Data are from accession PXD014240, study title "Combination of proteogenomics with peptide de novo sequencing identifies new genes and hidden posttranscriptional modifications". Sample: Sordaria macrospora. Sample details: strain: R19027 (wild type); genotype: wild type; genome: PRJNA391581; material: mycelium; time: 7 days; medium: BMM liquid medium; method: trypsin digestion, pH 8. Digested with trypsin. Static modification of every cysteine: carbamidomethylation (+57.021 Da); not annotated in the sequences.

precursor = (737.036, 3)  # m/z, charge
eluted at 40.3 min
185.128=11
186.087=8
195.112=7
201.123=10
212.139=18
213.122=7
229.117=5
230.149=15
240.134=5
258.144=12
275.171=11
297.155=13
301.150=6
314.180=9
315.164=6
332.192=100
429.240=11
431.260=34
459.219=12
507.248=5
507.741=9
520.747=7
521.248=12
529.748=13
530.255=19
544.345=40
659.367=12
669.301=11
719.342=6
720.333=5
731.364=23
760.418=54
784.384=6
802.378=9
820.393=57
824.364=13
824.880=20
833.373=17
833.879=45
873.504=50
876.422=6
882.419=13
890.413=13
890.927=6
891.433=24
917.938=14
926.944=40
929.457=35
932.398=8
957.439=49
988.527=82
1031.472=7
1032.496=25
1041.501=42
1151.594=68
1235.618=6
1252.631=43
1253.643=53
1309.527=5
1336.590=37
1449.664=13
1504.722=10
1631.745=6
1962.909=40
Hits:
#1 KTQAGGYGGHTYDITDLVGQK (confidence 99%)
Bonds covered: 13 of 20
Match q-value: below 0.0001
From protein: Exo-1,4-beta-D-glucosaminidase (SMACR_05835, A0A8S8ZJT7)
Protein's organism: Sordaria macrospora
Order not shown by the fragments: K1-T2, Q3-A4, G5-G9, Q20-K21
Peak annotations:
186.087 → int(GQ)
201.123 → int(DI-CO)
212.139 → b2-H2O
213.122 → b2-NH3
229.117 → int(DI)
230.149 → b2
258.144 → y2-NH3
275.171 → y2
301.150 → int(TQA)
314.180 → y3-H2O
315.164 → y3-NH3
332.192 → y3
429.240 → b4
431.260 → y4
520.747 → b11-H2O++
529.748 → b11++
544.345 → y5
659.367 → y6
731.364 → precursor-NH3+++
760.418 → y7
802.378 → b9-H2O
820.393 → b9
824.364 → b16-H2O++
833.373 → b16++
873.504 → y8
882.419 → y17-NH3++
890.927 → y17++
917.938 → y18-NH3++
929.457 → a10
957.439 → b10
988.527 → y9
1032.496 → y20-NH3++
1151.594 → y10
1235.618 → y11-NH3
1252.631 → y11
1253.643 → y11 isotope
1336.590 → b13
1449.664 → b14
1962.909 → y19-NH3